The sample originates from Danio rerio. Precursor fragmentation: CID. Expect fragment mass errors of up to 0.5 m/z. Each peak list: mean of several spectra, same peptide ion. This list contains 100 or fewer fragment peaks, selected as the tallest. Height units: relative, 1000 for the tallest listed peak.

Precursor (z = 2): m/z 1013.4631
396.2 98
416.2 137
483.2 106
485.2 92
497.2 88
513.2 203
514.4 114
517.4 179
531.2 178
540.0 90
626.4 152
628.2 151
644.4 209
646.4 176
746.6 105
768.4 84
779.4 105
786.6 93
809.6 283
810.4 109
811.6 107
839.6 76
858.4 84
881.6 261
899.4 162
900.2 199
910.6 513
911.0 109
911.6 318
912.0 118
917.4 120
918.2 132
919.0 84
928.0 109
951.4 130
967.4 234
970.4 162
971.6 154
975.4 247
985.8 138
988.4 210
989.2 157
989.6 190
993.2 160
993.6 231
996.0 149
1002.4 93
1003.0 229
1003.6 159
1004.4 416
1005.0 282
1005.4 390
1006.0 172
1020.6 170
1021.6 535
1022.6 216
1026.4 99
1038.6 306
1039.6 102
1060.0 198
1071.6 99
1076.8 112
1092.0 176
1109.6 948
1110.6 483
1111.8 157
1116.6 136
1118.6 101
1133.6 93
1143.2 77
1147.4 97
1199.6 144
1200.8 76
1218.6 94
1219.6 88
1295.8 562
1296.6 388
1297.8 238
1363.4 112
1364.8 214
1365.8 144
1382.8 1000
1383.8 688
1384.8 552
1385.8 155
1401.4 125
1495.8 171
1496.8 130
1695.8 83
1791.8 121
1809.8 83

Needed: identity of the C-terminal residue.
K, lysine.

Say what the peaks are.
| m/z | ion |
|---|---|
| 517.4 | y5 |
| 646.4 | y6 +E |
| 809.6 | y7 +Y |
| 910.6 | y8 +T |
| 1038.6 | y9 +Q |
| 1109.6 | y10 +A |
| 1295.8 | y11 +W |
| 1382.8 | y12 +S |
| 1495.8 | y13 +I |
| 416.2 | b4 |
| 531.2 | b5 +D |
| 644.4 | b6 +I |
| 917.4 | b8 +SW |
| 988.4 | b9 +A |
| 1116.6 | b10 +Q |
| 1695.8 | b15 |
| 1020.6 | y9-H2O |
| 1021.6 | y9-NH3 |
| 1364.8 | y12-H2O |
| 513.2 | b5-H2O |
| 626.4 | b6-H2O |
| 899.4 | b8-H2O |
| 1199.6 | b11-H2O |
| 1791.8 | b16-NH3 |
| 1004.4 | precursor-H2O++ |
| 810.4 | y7 13C |
| 1022.6 | y9-NH3 13C |
| 1039.6 | y9 13C |
| 1110.6 | y10 13C |
| 1383.8 | y12 13C |
| 1496.8 | y13 13C |

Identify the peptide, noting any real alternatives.
- GWGDDISWAQTYEEGLAK - high

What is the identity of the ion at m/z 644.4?
m/z 644.4: b6, the first 6 residues (GWGDDI), charge 1+.

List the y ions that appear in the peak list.
y5, y6, y7, y8, y9, y10, y11, y12 and y13.

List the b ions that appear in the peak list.
b4, b5, b6, b8, b9, b10 and b15.